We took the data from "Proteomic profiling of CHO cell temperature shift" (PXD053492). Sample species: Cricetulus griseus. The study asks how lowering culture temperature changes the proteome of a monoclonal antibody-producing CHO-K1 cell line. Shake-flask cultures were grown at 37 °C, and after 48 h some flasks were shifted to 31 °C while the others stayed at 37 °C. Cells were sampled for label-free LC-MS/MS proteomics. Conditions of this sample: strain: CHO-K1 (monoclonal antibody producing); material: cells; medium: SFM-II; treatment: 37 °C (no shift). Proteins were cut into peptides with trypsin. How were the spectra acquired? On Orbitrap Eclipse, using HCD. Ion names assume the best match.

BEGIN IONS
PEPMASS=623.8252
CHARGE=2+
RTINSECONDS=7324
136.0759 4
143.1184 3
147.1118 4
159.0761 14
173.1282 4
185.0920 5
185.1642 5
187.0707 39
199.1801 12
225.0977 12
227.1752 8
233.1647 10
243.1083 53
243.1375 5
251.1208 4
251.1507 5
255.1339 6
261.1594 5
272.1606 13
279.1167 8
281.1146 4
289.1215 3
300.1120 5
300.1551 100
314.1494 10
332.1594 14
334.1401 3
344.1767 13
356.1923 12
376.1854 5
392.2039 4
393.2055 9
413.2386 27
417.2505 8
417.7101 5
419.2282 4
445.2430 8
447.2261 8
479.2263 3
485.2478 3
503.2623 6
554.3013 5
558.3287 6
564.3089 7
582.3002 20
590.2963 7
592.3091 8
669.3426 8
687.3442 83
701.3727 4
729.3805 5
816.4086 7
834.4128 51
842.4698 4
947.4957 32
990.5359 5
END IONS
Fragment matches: 300.1551 (b3), 687.3442 (y6), 243.1083 (y2), 834.4128 (y7), 187.0707 (b2), 947.4957 (y8), 413.2386 (b4), 582.3002 (internal-PSFIH), 159.0761 (a2), 332.1594 (internal-FPS), 344.1767 (y6++), 272.1606 (a3), 356.1923 (y3), 225.0977 (y2-H2O), 199.1801 (internal-LL-CO), 233.1647 (internal-LF-CO), 314.1494 (internal-FPS-H2O), 227.1752 (internal-LL), 445.2430 (internal-LFPS), 816.4086 (y7-H2O), 590.2963 (y5), 503.2623 (y4), 251.1507 (internal-IH), 185.0920 (internal-PS), 261.1594 (internal-LF), 417.7101 (y7++), 485.2478 (y4-H2O), 479.2263 (internal-FPSF)
Putative peptide: DALLFPSFIHS (50%); else DAILFPSFIHS (50%)
I/L variants: identical fragment masses.
Neutral mass: 1245.636 Da